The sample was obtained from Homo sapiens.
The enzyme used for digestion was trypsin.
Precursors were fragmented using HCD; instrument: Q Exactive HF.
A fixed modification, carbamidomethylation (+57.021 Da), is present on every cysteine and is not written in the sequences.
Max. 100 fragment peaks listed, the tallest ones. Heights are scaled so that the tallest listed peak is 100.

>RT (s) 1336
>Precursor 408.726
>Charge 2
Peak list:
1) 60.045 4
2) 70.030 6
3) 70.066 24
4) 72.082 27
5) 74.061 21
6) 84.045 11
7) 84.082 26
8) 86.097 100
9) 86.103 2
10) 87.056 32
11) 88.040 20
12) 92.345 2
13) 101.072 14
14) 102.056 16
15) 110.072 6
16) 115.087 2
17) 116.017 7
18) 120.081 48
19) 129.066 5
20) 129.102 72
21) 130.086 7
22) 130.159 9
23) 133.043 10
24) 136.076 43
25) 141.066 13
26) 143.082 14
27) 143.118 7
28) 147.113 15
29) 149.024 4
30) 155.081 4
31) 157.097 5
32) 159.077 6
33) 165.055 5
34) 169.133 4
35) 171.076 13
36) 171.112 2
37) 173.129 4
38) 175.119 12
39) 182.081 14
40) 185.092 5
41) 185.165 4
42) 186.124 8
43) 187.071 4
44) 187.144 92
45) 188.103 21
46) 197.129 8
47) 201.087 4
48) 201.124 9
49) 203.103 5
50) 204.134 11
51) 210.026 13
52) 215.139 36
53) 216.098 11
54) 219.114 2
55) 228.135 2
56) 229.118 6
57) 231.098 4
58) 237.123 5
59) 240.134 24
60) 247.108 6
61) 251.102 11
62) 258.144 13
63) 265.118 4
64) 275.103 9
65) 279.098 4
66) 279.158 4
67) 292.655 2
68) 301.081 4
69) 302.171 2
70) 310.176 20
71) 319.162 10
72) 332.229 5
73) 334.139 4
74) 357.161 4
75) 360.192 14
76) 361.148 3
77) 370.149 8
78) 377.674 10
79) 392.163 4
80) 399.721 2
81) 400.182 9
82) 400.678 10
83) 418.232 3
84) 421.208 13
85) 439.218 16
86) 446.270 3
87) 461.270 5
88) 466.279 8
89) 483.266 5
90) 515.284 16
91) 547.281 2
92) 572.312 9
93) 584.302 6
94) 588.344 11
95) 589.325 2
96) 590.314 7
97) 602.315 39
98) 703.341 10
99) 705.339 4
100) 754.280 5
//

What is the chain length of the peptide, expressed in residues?
8 residues.

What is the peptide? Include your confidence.
* TLSPVDGK 99%

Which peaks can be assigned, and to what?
{"imm S": 60.045, "imm P": 70.066, "imm V": 72.082, "a1": 74.061, "imm K-NH3": 84.082, "imm L/I": 86.097, "imm D": 88.040, "y1-H2O": 129.102, "y1-NH3": 130.086, "y1": 147.113, "y2-H2O": 186.124, "a2": 187.144, "b2-H2O": 197.129, "y2": 204.134, "b2": 215.139, "y5 2+": 258.144, "y6-H2O 2+": 292.655, "b3": 302.171, "y3": 319.162, "parent-H2O 2+": 399.721, "y4": 418.232, "y5": 515.284, "y6-H2O": 584.302, "y6": 602.315}